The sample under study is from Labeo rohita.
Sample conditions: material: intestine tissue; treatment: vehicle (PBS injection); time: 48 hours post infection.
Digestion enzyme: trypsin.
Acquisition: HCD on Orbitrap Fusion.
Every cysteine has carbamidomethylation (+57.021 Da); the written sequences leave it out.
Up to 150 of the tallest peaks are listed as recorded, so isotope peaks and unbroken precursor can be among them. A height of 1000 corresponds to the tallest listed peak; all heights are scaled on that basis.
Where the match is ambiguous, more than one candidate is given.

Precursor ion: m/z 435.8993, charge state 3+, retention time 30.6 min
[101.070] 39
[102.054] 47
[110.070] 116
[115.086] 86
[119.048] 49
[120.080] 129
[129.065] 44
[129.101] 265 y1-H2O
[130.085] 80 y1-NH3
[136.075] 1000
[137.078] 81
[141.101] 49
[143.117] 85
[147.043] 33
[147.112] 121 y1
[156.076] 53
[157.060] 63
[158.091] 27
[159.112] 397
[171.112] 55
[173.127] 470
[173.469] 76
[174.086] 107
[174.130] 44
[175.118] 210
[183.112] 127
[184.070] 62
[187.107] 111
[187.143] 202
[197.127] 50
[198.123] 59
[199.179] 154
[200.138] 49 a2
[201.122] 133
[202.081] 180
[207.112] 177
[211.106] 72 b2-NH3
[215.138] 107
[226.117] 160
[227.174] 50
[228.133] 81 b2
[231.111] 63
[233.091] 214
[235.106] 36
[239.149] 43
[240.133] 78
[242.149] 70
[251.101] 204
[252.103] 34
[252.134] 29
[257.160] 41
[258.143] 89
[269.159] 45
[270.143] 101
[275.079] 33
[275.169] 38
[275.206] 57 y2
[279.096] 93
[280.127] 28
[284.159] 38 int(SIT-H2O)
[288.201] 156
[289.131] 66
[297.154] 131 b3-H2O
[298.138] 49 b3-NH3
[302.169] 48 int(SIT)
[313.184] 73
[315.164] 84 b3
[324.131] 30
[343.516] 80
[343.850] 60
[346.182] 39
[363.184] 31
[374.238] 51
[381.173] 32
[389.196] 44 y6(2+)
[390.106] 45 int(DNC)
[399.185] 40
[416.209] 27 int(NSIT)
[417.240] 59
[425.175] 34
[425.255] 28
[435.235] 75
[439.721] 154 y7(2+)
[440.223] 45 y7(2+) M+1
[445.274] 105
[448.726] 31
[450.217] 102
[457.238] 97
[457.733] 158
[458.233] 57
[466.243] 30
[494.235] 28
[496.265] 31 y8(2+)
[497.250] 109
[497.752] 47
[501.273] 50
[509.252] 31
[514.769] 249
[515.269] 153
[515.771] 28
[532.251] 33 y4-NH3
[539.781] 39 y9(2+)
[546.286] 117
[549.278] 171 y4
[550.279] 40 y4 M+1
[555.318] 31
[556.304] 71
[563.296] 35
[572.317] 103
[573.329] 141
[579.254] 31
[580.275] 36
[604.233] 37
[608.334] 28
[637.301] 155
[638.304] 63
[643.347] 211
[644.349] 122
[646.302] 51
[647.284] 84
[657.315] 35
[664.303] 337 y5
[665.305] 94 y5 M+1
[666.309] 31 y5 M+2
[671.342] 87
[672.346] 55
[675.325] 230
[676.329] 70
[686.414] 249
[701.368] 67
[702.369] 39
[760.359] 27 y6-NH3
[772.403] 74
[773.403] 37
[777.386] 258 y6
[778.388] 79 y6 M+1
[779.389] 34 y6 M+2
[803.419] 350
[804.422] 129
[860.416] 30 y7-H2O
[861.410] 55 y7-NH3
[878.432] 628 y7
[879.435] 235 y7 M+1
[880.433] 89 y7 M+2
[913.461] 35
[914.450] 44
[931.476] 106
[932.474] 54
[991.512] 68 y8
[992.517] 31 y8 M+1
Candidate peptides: {"INSITLDNCKK": "almost certain"}
Modifications: only the fixed ones | Share of listed intensity explained: 25% | Cleavages seen: 8 of 10 | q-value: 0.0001 | Observed mass: 1304.676 Da | Order not fixed by the main ion series: I1-N2, N8-C9
Further peaks fit a co-eluting peptide: YDPQKEEELR [z=3] - 175.118 is y1, 279.096 is b2, 288.201 is y2, 417.240 is y3, 546.286 is y4, 675.325 is y5, 803.419 is y6, 931.476 is y7